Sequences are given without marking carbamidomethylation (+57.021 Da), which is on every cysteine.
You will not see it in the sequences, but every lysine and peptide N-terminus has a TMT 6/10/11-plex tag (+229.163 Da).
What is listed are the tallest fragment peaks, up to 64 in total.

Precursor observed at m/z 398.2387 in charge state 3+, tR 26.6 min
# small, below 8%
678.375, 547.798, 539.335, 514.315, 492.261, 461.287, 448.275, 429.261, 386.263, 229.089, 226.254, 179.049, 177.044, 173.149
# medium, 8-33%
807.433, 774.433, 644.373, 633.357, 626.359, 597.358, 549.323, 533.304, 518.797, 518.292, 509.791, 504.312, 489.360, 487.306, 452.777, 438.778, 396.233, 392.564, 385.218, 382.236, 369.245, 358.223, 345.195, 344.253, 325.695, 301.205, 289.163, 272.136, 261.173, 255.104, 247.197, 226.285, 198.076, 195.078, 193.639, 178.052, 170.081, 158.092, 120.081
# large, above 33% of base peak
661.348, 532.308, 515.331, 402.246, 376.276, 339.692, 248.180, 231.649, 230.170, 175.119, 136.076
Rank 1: RYELLNR (confidence 0.99)
Mods: only the fixed ones
Formula: C50[13C]4H90N15[15N]O14
Precursor mass error: +1.3 ppm
Explained intensity: 50%
Cleavages seen: 6 of 6
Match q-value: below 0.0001
Protein's organism: Homo sapiens
Ion assignments: 175.119 [y1]; 289.163 [y2]; 402.246 [y3]; 515.331 [y4]; 644.373 [y5]; 807.433 [y6]; 193.639 [b1^2]; 678.375 [b3]; 339.692 [b3^2]; 396.233 [b4^2]; 452.777 [b5^2]; 509.791 [b6^2]; 158.092 [y1-NH3]; 272.136 [y2-NH3]; 385.218 [y3-NH3]; 626.359 [y5-H2O]; 532.308 [b2-NH3]; 661.348 [b3-NH3]; 774.433 [b4-NH3]; 392.564 [parent-NH3^3]; 136.076 [immonium Y]; 230.170 [intact tag]

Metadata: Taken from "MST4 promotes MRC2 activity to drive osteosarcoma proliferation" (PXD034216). organism=Homo sapiens. Cell pellets lysed in SDT buffer, FASP trypsin digestion, TMT 6-plex labelling, high-pH reverse-phase fractionation, nanoLC C18 separation, Orbitrap data-dependent top10 HCD acquisition in positive mode. Proteins were digested with trypsin. Acquisition: HCD on Orbitrap Fusion.